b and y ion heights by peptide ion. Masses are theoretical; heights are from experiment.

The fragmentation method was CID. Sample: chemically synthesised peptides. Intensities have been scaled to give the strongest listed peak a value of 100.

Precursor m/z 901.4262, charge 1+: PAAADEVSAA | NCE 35
#1 x 311.171; h 4; ann b4
#2 x 426.198; h 22; ann b5
#3 x 476.235; h 1; ann y5
#4 x 555.241; h 22; ann b6
#5 x 591.262; h 1; ann y6
#6 x 654.309; h 56; ann b7
#7 x 662.299; h 3; ann y7
#8 x 733.336; h 6; ann y8
#9 x 741.341; h 32; ann b8
#10 x 804.373; h 5; ann y9
#11 x 812.378; h 100; ann b9

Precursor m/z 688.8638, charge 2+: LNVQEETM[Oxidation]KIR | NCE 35
#1 x 228.134; h 23; ann b2
#2 x 288.203; h 15; ann y2
#3 x 416.298; h 23; ann y3
#4 x 525.766; h 15; ann y8²⁺
#5 x 575.300; h 100; ann y9²⁺
#6 x 632.322; h 38; ann y10²⁺
#7 x 664.381; h 23; ann y5
#8 x 793.424; h 31; ann y6
#9 x 922.466; h 38; ann y7
#10 x 1050.525; h 31; ann y8
#11 x 1149.593; h 15; ann y9
#12 x 1202.609; h 15; ann b10

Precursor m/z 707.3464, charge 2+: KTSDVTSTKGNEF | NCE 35
#1 x 316.666; h 3; ann b6²⁺
#2 x 391.688; h 3; ann y7²⁺
#3 x 409.172; h 10; ann y3
#4 x 432.209; h 34; ann b4
#5 x 466.193; h 2; ann y4
#6 x 503.264; h 5; ann b10²⁺
#7 x 531.277; h 36; ann b5
#8 x 560.286; h 33; ann b11²⁺
#9 x 592.775; h 7; ann y11²⁺
#10 x 594.288; h 28; ann y5
#11 x 624.807; h 62; ann b12²⁺
#12 x 632.325; h 33; ann b6
#13 x 643.299; h 33; ann y12²⁺
#14 x 695.336; h 13; ann y6
#15 x 719.357; h 7; ann b7
#16 x 782.368; h 39; ann y7
#17 x 820.405; h 38; ann b8
#18 x 883.416; h 100; ann y8
#19 x 948.500; h 36; ann b9
#20 x 982.484; h 52; ann y9
#21 x 1097.511; h 13; ann y10
#22 x 1119.564; h 7; ann b11
#23 x 1184.543; h 39; ann y11
#24 x 1285.591; h 44; ann y12

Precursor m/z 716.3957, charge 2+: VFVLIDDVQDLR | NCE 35
#1 x 247.144; h 14; ann b2
#2 x 288.203; h 11; ann y2
#3 x 346.213; h 22; ann b3
#4 x 403.230; h 13; ann y3
#5 x 459.297; h 23; ann b4
#6 x 487.251; h 2; ann y8²⁺
#7 x 531.289; h 22; ann y4
#8 x 543.793; h 2; ann y9²⁺
#9 x 572.381; h 32; ann b5
#10 x 593.327; h 24; ann y10²⁺
#11 x 630.357; h 10; ann y5
#12 x 666.862; h 4; ann y11²⁺
#13 x 687.408; h 34; ann b6
#14 x 745.384; h 17; ann y6
#15 x 802.435; h 5; ann b7
#16 x 860.411; h 100; ann y7
#17 x 901.503; h 13; ann b8
#18 x 973.495; h 69; ann y8
#19 x 1029.562; h 10; ann b9
#20 x 1086.579; h 38; ann y9
#21 x 1144.589; h 7; ann b10
#22 x 1185.647; h 14; ann y10
#23 x 1257.672; h 8; ann b11

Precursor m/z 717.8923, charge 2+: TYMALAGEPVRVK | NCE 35
#1 x 246.181; h 2; ann y2
#2 x 265.118; h 13; ann b2
#3 x 396.159; h 12; ann b3
#4 x 402.282; h 6; ann y3
#5 x 428.256; h 2; ann y8²⁺
#6 x 467.196; h 13; ann b4
#7 x 484.798; h 4; ann y9²⁺
#8 x 501.351; h 2; ann y4
#9 x 520.317; h 13; ann y10²⁺
#10 x 580.280; h 11; ann b5
#11 x 585.837; h 35; ann y11²⁺
#12 x 595.305; h 3; ann b11²⁺
#13 x 598.404; h 76; ann y5
#14 x 644.840; h 2; ann b12²⁺
#15 x 651.317; h 8; ann b6
#16 x 667.368; h 4; ann y12²⁺
#17 x 708.339; h 17; ann b7
#18 x 727.446; h 13; ann y6
#19 x 784.468; h 100; ann y7
#20 x 837.381; h 12; ann b8
#21 x 855.505; h 88; ann y8
#22 x 968.589; h 35; ann y9
#23 x 1033.502; h 1; ann b10
#24 x 1039.626; h 20; ann y10
#25 x 1170.666; h 10; ann y11
#26 x 1189.603; h 7; ann b11
#27 x 1288.672; h 7; ann b12

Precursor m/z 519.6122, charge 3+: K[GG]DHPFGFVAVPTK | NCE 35
#1 x 248.160; h 4; ann y2
#2 x 258.163; h 3; ann y5²⁺
#3 x 307.697; h 9; ann y6²⁺
#4 x 345.213; h 100; ann y3
#5 x 358.172; h 5; ann b2
#6 x 370.180; h 23; ann b5²⁺
#7 x 381.231; h 7; ann y7²⁺
#8 x 398.690; h 11; ann b6²⁺
#9 x 409.742; h 3; ann y8²⁺
#10 x 444.282; h 52; ann y4
#11 x 472.225; h 66; ann b7²⁺
#12 x 483.276; h 3; ann y9²⁺
#13 x 495.231; h 45; ann b3
#14 x 515.319; h 2; ann y5
#15 x 531.803; h 42; ann y10²⁺
#16 x 557.277; h 35; ann b9²⁺
#17 x 592.284; h 3; ann b4
#18 x 600.332; h 5; ann y11²⁺
#19 x 606.812; h 25; ann b10²⁺
#20 x 614.387; h 40; ann y6
#21 x 655.338; h 1; ann b11²⁺
#22 x 657.846; h 1; ann y12²⁺
#23 x 705.862; h 3; ann b12²⁺
#24 x 739.352; h 6; ann b5
#25 x 761.456; h 7; ann y7
#26 x 796.374; h 7; ann b6
#27 x 818.477; h 32; ann y8
#28 x 943.442; h 12; ann b7
#29 x 965.545; h 3; ann y9
#30 x 1042.510; h 1; ann b8
#31 x 1062.598; h 1; ann y10

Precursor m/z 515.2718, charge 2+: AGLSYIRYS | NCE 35
#1 x 242.150; h 11; ann b3
#2 x 269.113; h 15; ann y2
#3 x 329.182; h 19; ann b4
#4 x 351.184; h 1; ann y5²⁺
#5 x 381.219; h 5; ann b7²⁺
#6 x 394.701; h 2; ann y6²⁺
#7 x 425.214; h 41; ann y3
#8 x 451.243; h 33; ann y7²⁺
#9 x 462.751; h 38; ann b8²⁺
#10 x 479.753; h 4; ann y8²⁺
#11 x 492.245; h 32; ann b5
#12 x 538.298; h 96; ann y4
#13 x 605.329; h 18; ann b6
#14 x 701.362; h 74; ann y5
#15 x 761.430; h 44; ann b7
#16 x 788.394; h 100; ann y6
#17 x 901.478; h 4; ann y7
#18 x 924.494; h 16; ann b8
#19 x 958.499; h 2; ann y8

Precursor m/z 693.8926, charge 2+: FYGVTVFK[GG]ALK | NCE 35
#1 x 260.197; h 3; ann y2
#2 x 311.139; h 20; ann b2
#3 x 331.234; h 7; ann y3
#4 x 368.160; h 27; ann b3
#5 x 460.782; h 4; ann y7²⁺
#6 x 467.229; h 13; ann b4
#7 x 538.827; h 24; ann y9²⁺
#8 x 568.277; h 5; ann b5
#9 x 573.372; h 15; ann y4
#10 x 620.840; h 12; ann b10²⁺
#11 x 667.345; h 8; ann b6
#12 x 720.440; h 50; ann y5
#13 x 814.413; h 2; ann b7
#14 x 819.509; h 24; ann y6
#15 x 920.556; h 100; ann y7
#16 x 1019.625; h 7; ann y8
#17 x 1056.551; h 9; ann b8
#18 x 1076.646; h 53; ann y9
#19 x 1127.588; h 4; ann b9
#20 x 1240.672; h 16; ann b10

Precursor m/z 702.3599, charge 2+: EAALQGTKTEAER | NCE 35
#1 x 272.124; h 11; ann b3
#2 x 304.162; h 2; ann y2
#3 x 367.196; h 6; ann y6²⁺
#4 x 375.199; h 14; ann y3
#5 x 385.208; h 5; ann b4
#6 x 400.219; h 2; ann b8²⁺
#7 x 446.230; h 2; ann y8²⁺
#8 x 504.241; h 7; ann y4
#9 x 510.259; h 8; ann y9²⁺
#10 x 513.267; h 4; ann b5
#11 x 566.801; h 33; ann y10²⁺
#12 x 602.320; h 39; ann y11²⁺
#13 x 605.289; h 27; ann y5
#14 x 637.839; h 22; ann y12²⁺
#15 x 671.336; h 5; ann b7
#16 x 733.384; h 16; ann y6
#17 x 799.431; h 1; ann b8
#18 x 834.432; h 15; ann y7
#19 x 891.453; h 100; ann y8
#20 x 900.479; h 3; ann b9
#21 x 1019.512; h 44; ann y9
#22 x 1029.521; h 8; ann b10
#23 x 1100.558; h 1; ann b11
#24 x 1132.596; h 7; ann y10
#25 x 1203.633; h 2; ann y11
#26 x 1229.601; h 5; ann b12

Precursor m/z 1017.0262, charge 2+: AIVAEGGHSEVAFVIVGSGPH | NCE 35
#1 x 310.151; h 8; ann y3
#2 x 355.234; h 2; ann b4
#3 x 397.183; h 13; ann y4
#4 x 454.204; h 69; ann y5
#5 x 484.277; h 2; ann b5
#6 x 525.764; h 1; ann b11²⁺
#7 x 541.298; h 2; ann b6
#8 x 553.273; h 64; ann y6
#9 x 561.283; h 4; ann b12²⁺
#10 x 598.320; h 5; ann b7
#11 x 634.817; h 8; ann b13²⁺
#12 x 649.841; h 3; ann y13²⁺
#13 x 666.357; h 78; ann y7
#14 x 684.351; h 9; ann b14²⁺
#15 x 718.370; h 7; ann y14²⁺
#16 x 735.378; h 36; ann b8
#17 x 740.893; h 5; ann b15²⁺
#18 x 746.881; h 3; ann y15²⁺
#19 x 765.425; h 46; ann y8
#20 x 775.392; h 21; ann y16²⁺
#21 x 790.428; h 2; ann b16²⁺
#22 x 818.938; h 2; ann b17²⁺
#23 x 822.410; h 32; ann b9
#24 x 839.913; h 19; ann y17²⁺
#25 x 862.454; h 2; ann b18²⁺
#26 x 875.431; h 57; ann y18²⁺
#27 x 890.965; h 2; ann b19²⁺
#28 x 912.494; h 53; ann y9
#29 x 924.966; h 51; ann y19²⁺
#30 x 939.491; h 4; ann b20²⁺
#31 x 951.453; h 45; ann b10
#32 x 981.508; h 4; ann y20²⁺
#33 x 983.531; h 82; ann y10
#34 x 1050.521; h 65; ann b11
#35 x 1082.599; h 48; ann y11
#36 x 1121.559; h 57; ann b12
#37 x 1211.642; h 38; ann y12
#38 x 1268.627; h 62; ann b13
#39 x 1298.674; h 100; ann y13
#40 x 1367.695; h 90; ann b14
#41 x 1435.733; h 35; ann y14
#42 x 1480.779; h 65; ann b15
#43 x 1492.754; h 19; ann y15
#44 x 1549.776; h 42; ann y16
#45 x 1579.848; h 78; ann b16
#46 x 1636.869; h 14; ann b17
#47 x 1678.818; h 10; ann y17
#48 x 1723.901; h 13; ann b18
#49 x 1749.855; h 8; ann y18
#50 x 1780.923; h 15; ann b19